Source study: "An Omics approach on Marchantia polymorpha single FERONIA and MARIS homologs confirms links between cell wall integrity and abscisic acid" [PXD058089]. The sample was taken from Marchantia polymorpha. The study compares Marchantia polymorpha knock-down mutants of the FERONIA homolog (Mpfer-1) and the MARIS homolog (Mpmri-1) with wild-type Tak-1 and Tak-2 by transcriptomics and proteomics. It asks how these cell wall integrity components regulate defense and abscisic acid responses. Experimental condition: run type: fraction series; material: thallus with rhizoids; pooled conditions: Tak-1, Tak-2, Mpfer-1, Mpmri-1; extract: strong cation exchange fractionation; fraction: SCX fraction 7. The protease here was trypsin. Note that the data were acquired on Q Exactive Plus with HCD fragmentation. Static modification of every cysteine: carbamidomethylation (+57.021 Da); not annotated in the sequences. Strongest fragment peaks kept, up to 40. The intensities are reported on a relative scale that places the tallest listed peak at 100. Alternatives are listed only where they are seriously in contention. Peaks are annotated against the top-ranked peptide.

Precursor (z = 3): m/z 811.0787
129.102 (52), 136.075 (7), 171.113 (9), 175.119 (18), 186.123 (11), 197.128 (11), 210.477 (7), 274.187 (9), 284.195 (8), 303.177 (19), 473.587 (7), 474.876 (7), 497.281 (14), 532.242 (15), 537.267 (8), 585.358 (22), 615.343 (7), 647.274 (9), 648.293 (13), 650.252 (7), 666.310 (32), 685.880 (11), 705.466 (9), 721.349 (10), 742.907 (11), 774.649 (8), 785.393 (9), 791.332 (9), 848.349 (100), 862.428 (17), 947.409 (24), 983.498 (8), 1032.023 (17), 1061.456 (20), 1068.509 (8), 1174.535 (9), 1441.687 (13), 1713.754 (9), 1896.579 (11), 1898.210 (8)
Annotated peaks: y1 175.12, y3 303.18, y6 532.24, y7 647.27, y9 791.33, y10 848.35, y11 947.41, y12 1061.46, y13 1174.54, y16 1441.69, y16^2 721.35, y17^2 785.39, y21^2 983.50, y22^2 1032.02, b5 537.27, b6 666.31, b8 862.43, b13^2 685.88, b14^2 742.91, b6-18 648.29, internal-VA 171.11, internal-PV 197.13, internal-VAL 284.20
Call: [Gln->pyro-Glu]-QEKPAEPVKPVALNVGGSDGGDGAR
Probability: 0.99
Close rivals: none in contention
Chemical formula: C103H167N31O37
Theoretical neutral mass: 2430.2139 Da
Share of listed intensity explained: 66%
Backbone bonds with an ion: 15 of 24
Source protein: Uncharacterized protein (AXG93_4831s1400, A0A176W8N4)
Protein's organism: Marchantia polymorpha
Precursor neutral mass: 2430.214 Da
Order not fixed by the main ion series: Q1-K3, P7-V8, P10-A12, G17-S18, G20-D22, G23-A24